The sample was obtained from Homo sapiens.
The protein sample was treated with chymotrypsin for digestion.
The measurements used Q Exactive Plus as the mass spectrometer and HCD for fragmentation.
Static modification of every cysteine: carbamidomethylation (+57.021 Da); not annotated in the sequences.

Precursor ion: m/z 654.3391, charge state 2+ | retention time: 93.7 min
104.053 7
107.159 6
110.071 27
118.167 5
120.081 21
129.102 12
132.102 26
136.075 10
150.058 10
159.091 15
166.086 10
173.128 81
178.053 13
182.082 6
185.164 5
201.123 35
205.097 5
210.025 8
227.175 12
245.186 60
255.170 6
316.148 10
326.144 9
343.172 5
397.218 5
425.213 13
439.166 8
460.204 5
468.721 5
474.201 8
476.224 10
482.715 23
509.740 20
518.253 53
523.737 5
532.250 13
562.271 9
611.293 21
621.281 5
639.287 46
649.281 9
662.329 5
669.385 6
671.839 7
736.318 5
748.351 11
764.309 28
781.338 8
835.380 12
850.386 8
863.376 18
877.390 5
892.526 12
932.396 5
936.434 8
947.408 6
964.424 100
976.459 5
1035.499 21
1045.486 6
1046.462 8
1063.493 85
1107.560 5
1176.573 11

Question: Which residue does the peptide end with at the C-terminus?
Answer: Leucine or isoleucine (L/I)

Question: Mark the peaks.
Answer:
y1: 132.102
y2: 245.186
y6: 669.385
y9: 1107.560
b2: 201.123
b3: 316.148
b5: 639.287
b7: 850.386
b8: 964.424
b8++: 482.715
b9: 1063.493
b9++: 532.250
b10: 1176.573
y2-H2O: 227.175
b5-H2O: 621.281
b8-NH3++: 474.201
b9-H2O: 1045.486
b9-NH3: 1046.462
b9-NH3++: 523.737
a2: 173.128
a5: 611.293
a8: 936.434
a9: 1035.499
int PNN: 326.144
int PNNV: 425.213
imm. H: 110.071
imm. W: 159.091

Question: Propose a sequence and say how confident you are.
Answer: SLDWHPNNVLL (prob. 99%)

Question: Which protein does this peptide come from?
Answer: Actin-related protein 2/3 complex subunit 1A (ARPC1A, Q92747), residues 147 to 157 (not unique: other genes encoding it, 1).